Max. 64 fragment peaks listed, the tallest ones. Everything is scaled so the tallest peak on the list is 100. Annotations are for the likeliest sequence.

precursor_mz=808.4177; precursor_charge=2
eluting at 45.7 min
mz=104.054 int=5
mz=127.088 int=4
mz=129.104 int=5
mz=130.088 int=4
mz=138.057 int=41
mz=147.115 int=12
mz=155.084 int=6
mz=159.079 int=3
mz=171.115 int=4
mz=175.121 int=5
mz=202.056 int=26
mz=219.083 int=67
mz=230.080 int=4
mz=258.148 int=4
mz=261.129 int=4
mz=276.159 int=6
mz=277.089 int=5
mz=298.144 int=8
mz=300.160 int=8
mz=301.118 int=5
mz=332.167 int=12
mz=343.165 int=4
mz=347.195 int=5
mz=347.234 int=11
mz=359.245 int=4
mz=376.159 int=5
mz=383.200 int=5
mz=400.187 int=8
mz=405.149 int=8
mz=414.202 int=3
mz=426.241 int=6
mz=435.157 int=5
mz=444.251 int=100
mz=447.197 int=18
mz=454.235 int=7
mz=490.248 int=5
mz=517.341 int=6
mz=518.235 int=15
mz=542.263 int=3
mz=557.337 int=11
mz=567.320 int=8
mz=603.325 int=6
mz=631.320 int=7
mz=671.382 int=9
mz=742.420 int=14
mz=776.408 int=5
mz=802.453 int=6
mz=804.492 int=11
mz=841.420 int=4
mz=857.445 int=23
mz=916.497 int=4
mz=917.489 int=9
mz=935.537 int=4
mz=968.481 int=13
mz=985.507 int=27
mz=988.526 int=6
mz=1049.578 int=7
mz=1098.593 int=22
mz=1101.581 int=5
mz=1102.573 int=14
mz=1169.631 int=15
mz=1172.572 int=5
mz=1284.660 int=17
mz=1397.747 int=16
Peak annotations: 147.115 = y1+ | 276.159 = y2+ | 347.195 = y3+ | 444.251 = y4+ | 557.337 = y5+ | 671.382 = y6+ | 742.420 = y7+ | 857.445 = y8+ | 985.507 = y9+ | 1098.593 = y10+ | 1169.631 = y11+ | 1284.660 = y12+ | 1397.747 = y13+ | 219.083 = b2+ | 332.167 = b3+ | 447.197 = b4+ | 518.235 = b5+ | 631.320 = b6+ | 1172.572 = b11+ | 129.104 = y1-H2O+ | 130.088 = y1-NH3+ | 258.148 = y2-H2O+ | 426.241 = y4-H2O+ | 968.481 = y9-NH3+ | 155.084 = b2-CH4SO+ | 383.200 = b4-CH4SO+ | 454.235 = b5-CH4SO+ | 567.320 = b6-CH4SO+ | 603.325 = a6+ | 261.129 = int. M(ox)L | 298.144 = int. PAE | 300.160 = int. LDA | 301.118 = int. DAN | 376.159 = int. M(ox)LD | 414.202 = int. DANL | 104.054 = imm. M
Candidate sequences: {"AM(ox)LDALQDANLPAEK": "firm"}
Modified residues: oxidation on M2; Chemical formula: C68H114N18O25S; Monoisotopic mass: 1614.7923 Da; Error: +17.6 ppm; Matched intensity: 69%; Backbone bonds with an ion: 13 of 14; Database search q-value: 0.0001; Protein match: 3-oxoacyl-[acyl-carrier-protein] synthase 2 (fabF, A0A9Q3SY25); Protein positions: 288-302; Order taken from the database: A1-M2

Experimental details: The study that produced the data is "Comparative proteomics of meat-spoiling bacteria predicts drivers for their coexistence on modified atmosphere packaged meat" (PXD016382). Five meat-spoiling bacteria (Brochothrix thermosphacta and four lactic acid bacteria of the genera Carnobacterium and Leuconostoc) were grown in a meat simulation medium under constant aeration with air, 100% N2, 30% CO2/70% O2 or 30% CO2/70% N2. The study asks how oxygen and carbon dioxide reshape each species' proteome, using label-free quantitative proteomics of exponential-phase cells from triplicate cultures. Sample conditions: material: bacterial cells; medium: meat simulation medium; time: exponential growth phase. The digest was prepared with trypsin. How were the spectra acquired? On Q Exactive HF-X, using HCD.